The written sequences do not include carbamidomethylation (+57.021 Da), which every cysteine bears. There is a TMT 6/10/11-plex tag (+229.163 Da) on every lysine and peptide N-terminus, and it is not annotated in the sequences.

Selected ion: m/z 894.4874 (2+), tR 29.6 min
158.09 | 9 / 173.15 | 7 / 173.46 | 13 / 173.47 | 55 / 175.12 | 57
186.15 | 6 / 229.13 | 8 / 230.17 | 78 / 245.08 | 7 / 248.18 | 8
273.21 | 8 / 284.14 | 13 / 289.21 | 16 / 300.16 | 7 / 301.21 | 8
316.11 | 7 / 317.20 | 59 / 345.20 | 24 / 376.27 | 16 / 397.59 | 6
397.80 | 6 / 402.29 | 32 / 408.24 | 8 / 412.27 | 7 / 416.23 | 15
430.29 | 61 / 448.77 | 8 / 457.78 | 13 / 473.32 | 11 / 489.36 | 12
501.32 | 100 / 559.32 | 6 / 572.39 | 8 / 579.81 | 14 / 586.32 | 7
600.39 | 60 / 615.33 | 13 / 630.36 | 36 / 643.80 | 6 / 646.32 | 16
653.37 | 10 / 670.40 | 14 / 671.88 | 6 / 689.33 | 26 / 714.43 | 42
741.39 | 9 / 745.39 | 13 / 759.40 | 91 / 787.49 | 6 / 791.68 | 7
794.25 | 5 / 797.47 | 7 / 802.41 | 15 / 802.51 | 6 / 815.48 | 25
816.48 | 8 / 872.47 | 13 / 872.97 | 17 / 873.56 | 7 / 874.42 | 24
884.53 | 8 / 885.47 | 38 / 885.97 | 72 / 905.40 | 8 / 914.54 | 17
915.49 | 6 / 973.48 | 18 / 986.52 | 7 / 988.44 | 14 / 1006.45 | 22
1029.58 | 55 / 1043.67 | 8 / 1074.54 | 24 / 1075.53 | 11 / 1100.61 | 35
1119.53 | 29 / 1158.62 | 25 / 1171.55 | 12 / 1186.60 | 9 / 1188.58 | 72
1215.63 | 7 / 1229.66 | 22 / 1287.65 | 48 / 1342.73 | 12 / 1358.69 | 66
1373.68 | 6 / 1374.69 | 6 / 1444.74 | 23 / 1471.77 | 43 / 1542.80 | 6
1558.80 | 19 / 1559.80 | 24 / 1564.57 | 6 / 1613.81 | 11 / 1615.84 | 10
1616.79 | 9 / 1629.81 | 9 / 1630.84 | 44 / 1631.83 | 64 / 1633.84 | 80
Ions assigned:
- y1+ +R, 175.12
- y5+, 559.32
- y6+ +A, 630.36
- y7+ +E, 759.40
- y8+ +D, 874.42
- y9+ +V, 973.48
- y10+ +T, 1074.54
- y11+ +N, 1188.58
- y12+ +V, 1287.65
- y13+ +A, 1358.69
- b1+ +S, 317.20
- b2+ +I, 430.29
- b3+ +A, 501.32
- b4+ +V, 600.39
- b5+ +N, 714.43
- b6+ +T, 815.48
- b7+ +V, 914.54
- b8+ +D, 1029.58
- b9+ +E, 1158.62
- b10+ +A, 1229.66
- b11+ +L, 1342.73
- b12+ +E, 1471.77
- b13+ +A, 1542.80
- y1-NH3+, 158.09
- y2-NH3+, 229.13
- y3-NH3+, 300.16
- y7-H2O+, 741.39
- y11-NH3+, 1171.55
- b2-H2O+, 412.27
- b6-H2O+, 797.47
- a1+, 289.21
- a2+, 402.29
- a3+, 473.32
- a4+, 572.39
- a6+, 787.49
- precursor-H2O++, 885.47
- precursor-NH3++, 885.97
- int. DE, 245.08
- int. DEA, 316.11
- cleaved tag, 230.17
Rank 1: SIAVNTVDEALEAAR
Confidence: high, 99%
Mods: only the fixed ones; Monoisotopic mass: 1786.9628 Da; Species: Chaetomium thermophilum
Probably mixed in: DASADSETIPWVLR (2+), giving b2+ 416.23, y5+ 670.40, b5+ 689.33, y7+ 884.53, b7+ 905.40, b8+ 1006.45, y9+ 1100.61, b9+ 1119.53, y10+ 1215.63, y13+ 1444.74

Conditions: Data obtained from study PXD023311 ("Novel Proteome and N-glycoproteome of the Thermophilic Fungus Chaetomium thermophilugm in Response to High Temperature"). Sample source (organism): Thermochaetoides thermophila. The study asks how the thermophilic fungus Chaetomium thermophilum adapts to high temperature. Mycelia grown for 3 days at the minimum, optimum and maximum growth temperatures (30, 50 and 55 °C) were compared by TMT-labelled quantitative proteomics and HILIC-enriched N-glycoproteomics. Experimental condition: strain: CGMCC 3.17990; material: mycelium; medium: CCM medium; time: 3 days growth; temperature: 30, 50 and 55 °C mixed in one TMT set; fraction: 11. Protein cleavage by trypsin. Fragmentation by HCD; spectra measured on Q Exactive Plus.